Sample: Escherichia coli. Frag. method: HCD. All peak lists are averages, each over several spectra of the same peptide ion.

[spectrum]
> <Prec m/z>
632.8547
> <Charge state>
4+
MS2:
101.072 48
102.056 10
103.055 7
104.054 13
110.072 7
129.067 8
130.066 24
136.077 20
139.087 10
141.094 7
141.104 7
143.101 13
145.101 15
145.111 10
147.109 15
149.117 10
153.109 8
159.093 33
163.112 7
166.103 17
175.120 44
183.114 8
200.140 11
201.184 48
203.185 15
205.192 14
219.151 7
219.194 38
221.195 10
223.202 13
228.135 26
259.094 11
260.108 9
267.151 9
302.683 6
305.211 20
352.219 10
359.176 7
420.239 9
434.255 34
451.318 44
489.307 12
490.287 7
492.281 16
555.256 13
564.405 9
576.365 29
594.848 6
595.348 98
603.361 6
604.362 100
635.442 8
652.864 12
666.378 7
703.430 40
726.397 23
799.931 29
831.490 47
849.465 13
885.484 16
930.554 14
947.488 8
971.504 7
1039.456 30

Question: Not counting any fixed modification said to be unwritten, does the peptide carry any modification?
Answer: Yes. Mods: an iTRAQ 8-plex tag on the N-terminus and an iTRAQ 8-plex tag on K17.

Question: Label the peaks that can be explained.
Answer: 451.318 -> y1, 564.405 -> y2, 635.442 -> y3, 489.307 -> y6 2+, 595.348 -> y8 2+, 652.864 -> y9 2+, 726.397 -> y10 2+, 799.931 -> y11 2+, 849.465 -> y12 2+, 434.255 -> b1, 604.362 -> b3, 703.430 -> b4, 831.490 -> b5, 930.554 -> b6, 947.488 -> b14 2+, 576.365 -> a3, 200.140 -> internal-VQ-CO, 228.135 -> internal-VQ, 555.256 -> internal-PDRAD, 101.072 -> Imm-Q, 102.056 -> Imm-E, 305.211 -> intact tag

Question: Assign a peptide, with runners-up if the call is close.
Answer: (itraq8)-EGIVQVFFDPDRADALK(itraq8)
Chance of being right: 0.99

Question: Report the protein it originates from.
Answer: Aspartate--tRNA ligase (aspS, P21889), residues 42 to 58.

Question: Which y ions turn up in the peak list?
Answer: y1, y2, y3, y6, y8, y9, y10, y11 and y12.